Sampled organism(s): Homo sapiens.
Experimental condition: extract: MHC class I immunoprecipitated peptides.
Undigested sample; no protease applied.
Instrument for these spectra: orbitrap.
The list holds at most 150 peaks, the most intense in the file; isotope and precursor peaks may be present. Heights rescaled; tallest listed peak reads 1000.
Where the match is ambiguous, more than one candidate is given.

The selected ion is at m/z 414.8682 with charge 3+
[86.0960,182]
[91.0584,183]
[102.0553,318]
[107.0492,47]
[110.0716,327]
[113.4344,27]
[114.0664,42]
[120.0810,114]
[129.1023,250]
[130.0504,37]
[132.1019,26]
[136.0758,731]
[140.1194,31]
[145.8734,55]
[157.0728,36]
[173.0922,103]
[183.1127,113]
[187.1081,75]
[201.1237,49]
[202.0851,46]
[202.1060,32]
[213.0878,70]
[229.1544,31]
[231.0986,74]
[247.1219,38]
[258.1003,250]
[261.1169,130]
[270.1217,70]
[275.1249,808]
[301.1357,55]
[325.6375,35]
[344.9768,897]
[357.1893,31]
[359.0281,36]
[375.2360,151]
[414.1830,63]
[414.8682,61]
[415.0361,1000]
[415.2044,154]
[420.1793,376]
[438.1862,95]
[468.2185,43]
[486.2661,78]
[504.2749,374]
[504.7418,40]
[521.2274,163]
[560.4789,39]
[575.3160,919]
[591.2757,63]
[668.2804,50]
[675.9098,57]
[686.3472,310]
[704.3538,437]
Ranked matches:
1. HHYTEAERSL (confidence 99%)
Modified residues: none | Molecular formula: C53H79N17O18 | Theoretical neutral mass: 1241.5789 Da | Precursor error: +3.1 ppm | Matched intensity: 60% | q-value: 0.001 | Measured neutral mass: 1241.583 Da
Ions assigned:
86.0960  L/I immonium
102.0553  E immonium
110.0716  H immonium
132.1019  y1+
136.0758  Y immonium
201.1237  y2-H2O+
213.0878  TE-H2O internal
231.0986  TE internal
261.1169  b4-H2O++
270.1217  b4++
275.1249  b2+
325.6375  b5-H2O++
357.1893  AER internal
375.2360  y3+
414.8682  p+++
420.1793  b3-H2O+
438.1862  b3+
486.2661  y4-H2O+
504.2749  y4+
521.2274  b4-H2O+
575.3160  y5+
668.2804  b5+
686.3472  y6-H2O+
704.3538  y6+